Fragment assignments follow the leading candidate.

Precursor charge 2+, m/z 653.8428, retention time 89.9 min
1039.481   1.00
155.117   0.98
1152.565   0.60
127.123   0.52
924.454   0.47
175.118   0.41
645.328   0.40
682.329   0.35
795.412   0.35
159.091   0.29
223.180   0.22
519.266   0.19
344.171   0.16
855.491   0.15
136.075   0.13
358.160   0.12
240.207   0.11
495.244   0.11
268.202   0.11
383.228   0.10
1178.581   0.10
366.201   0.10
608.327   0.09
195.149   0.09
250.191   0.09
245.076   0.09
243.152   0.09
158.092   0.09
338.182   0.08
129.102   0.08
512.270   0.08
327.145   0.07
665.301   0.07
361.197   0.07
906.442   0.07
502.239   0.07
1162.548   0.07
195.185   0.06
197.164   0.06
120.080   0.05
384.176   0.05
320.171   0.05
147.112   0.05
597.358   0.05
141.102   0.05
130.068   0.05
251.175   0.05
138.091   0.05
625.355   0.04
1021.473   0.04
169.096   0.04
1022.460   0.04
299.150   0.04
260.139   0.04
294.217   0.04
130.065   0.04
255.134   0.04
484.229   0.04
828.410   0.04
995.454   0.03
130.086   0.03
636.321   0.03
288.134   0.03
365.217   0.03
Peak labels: 175.118 [y1 +R] | 361.197 [y2 +W] | 519.266 [y4 +GT] | 682.329 [y5 +Y] | 795.412 [y6 +L] | 924.454 [y7 +E] | 1039.481 [y8 +D] | 1152.565 [y9 +L] | 155.117 [b1 +(+26.02)-K] | 268.202 [b2 +L] | 383.228 [b3 +D] | 512.270 [b4 +E] | 625.355 [b5 +L] | 158.092 [y1-NH3] | 344.171 [y2-NH3] | 502.239 [y4-NH3] | 665.301 [y5-NH3] | 906.442 [y7-H2O] | 1021.473 [y8-H2O] | 1022.460 [y8-NH3] | 250.191 [b2-H2O] | 251.175 [b2-NH3] | 365.217 [b3-H2O] | 366.201 [b3-NH3] | 495.244 [b4-NH3] | 608.327 [b5-NH3] | 828.410 [b7-NH3] | 127.123 [a1] | 240.207 [a2] | 597.358 [a5] | 645.328 [prec-NH3²⁺] | 245.076 [DE internal] | 260.139 [TW-CO internal] | 288.134 [TW internal] | 358.160 [LDE internal] | 136.075 [immonium Y] | 159.091 [immonium W]
Match: (+26.02)-KLDELYGTWR (prob. 0.90)
Modified residues: an acetaldehyde adduct on the N-terminus
Monoisotopic mass: 1305.6717 Da
Error: -0.5 ppm
Share of listed intensity explained: 81%
Bond coverage: 8 of 9
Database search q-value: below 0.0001
Taxon: Homo sapiens

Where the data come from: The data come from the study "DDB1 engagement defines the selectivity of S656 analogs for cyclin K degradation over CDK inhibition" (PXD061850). Species sampled: Homo sapiens. The sample: strain: OCI-AML5; material: cells. Digestion enzyme: trypsin. The fragmentation method was HCD, and the measurements were made on Q Exactive HF.